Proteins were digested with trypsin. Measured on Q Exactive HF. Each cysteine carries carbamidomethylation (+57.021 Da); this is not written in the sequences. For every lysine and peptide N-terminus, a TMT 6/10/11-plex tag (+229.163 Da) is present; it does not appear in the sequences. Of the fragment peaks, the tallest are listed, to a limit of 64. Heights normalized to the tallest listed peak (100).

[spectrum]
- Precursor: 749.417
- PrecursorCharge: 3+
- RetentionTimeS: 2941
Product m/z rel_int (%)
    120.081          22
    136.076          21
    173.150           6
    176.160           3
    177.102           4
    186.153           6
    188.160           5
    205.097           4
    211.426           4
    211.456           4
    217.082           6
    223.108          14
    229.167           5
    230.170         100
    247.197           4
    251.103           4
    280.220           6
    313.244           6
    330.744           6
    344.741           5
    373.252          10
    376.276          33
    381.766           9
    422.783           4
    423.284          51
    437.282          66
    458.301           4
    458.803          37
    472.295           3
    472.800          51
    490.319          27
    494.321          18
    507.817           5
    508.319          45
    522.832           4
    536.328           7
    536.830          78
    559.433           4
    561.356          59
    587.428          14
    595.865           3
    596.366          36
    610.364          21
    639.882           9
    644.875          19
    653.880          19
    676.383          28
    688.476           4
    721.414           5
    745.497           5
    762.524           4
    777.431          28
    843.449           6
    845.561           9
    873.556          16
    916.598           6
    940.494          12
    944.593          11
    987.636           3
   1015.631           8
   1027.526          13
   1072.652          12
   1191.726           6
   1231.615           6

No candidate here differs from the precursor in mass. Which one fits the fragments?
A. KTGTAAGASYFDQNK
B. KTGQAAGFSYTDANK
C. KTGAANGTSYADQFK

Selected: B, KTGQAAGFSYTDANK. b and y ions matched to peaks: 7 for A, 24 for B and 6 for C.

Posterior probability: 99%
Peak annotations:
120.081	immonium F
136.076	immonium Y
177.102	GF-28 internal
205.097	GF internal
217.082	TD internal
223.108	SY-28 internal
230.170	cleaved tag
251.103	SY internal
344.741	b2^2
373.252	b3^2
376.276	y1
437.282	b4^2
472.800	b5^2
490.319	y2
508.319	b6^2
536.830	b7^2
559.433	a1
561.356	y3
587.428	b1
610.364	b8^2
644.875	b9-18^2
653.880	b9^2
676.383	y4
688.476	b2
745.497	b3
777.431	y5
843.449	b12^2
845.561	a4
873.556	b4
916.598	a5
940.494	y6
944.593	b5
987.636	a6
1015.631	b6
1027.526	y7
1072.652	b7
1231.615	y9